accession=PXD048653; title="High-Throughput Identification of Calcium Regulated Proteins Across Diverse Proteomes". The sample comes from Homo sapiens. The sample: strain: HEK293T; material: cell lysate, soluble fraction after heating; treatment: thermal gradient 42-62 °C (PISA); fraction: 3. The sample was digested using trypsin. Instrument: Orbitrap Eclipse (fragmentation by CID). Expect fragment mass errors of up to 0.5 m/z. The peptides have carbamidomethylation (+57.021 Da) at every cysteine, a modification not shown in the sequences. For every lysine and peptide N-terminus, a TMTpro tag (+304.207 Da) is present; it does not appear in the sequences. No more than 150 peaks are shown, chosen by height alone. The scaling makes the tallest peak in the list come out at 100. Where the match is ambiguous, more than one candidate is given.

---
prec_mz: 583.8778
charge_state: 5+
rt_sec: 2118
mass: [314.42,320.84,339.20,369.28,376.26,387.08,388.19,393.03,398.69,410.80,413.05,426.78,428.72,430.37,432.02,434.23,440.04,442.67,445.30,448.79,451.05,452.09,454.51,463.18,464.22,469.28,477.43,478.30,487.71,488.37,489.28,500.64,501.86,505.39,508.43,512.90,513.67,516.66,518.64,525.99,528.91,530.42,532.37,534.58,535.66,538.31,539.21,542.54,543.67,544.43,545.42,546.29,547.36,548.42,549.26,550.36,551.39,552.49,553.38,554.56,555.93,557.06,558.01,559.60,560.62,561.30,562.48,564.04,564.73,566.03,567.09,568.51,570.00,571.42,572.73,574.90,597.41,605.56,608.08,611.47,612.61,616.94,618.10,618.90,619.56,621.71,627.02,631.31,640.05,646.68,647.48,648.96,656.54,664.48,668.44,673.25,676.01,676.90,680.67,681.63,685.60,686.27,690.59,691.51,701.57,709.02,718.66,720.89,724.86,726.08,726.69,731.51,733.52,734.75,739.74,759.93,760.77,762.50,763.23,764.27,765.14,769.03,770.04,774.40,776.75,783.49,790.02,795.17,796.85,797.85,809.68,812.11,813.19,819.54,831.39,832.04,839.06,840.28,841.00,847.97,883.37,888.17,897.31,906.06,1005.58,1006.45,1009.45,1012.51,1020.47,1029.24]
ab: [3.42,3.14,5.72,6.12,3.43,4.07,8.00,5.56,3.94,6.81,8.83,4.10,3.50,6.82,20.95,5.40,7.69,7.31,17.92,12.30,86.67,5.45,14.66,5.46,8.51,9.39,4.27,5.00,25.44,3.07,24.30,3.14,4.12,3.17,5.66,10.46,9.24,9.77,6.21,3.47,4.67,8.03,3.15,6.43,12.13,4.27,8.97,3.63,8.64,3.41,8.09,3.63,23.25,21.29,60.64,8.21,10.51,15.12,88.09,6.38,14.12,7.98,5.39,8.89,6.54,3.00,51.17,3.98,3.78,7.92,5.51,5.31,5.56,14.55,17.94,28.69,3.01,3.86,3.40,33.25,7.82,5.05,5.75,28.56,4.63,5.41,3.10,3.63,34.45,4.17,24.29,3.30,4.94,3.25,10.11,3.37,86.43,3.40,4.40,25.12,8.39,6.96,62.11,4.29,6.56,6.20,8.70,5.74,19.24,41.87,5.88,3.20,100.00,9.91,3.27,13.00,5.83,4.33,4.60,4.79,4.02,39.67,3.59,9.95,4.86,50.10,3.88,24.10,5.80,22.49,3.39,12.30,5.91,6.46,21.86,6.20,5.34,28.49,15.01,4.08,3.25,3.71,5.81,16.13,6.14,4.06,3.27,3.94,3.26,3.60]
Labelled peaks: 451.05 is y1, 553.38 is y6 2+, 647.48 is y8 2+, 676.01 is y9 2+, 733.52 is y10 2+, 769.03 is y11 2+, 549.26 is b2, 454.51 is b5 2+, 547.36 is b6 2+, 611.47 is b7 2+, 640.05 is b8 2+, 690.59 is b9 2+, 726.08 is b10 2+, 783.49 is b11 2+, 812.11 is b12 2+, 906.06 is b14 2+, 452.09 is y1 13C, 550.36 is b2 13C
Call: EDDRSWQGTADGGMMDRDHK
Confidence: near certain
Mods: only the fixed ones | Precursor mass error: -2.0 ppm | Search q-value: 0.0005 | Protein match: Scaffold attachment factor B1 (SAFB, Q15424) | Position in protein: 828-847 | Order not fixed by the main ion series: E1-D2, D3-S5, G13-M14, M15-H19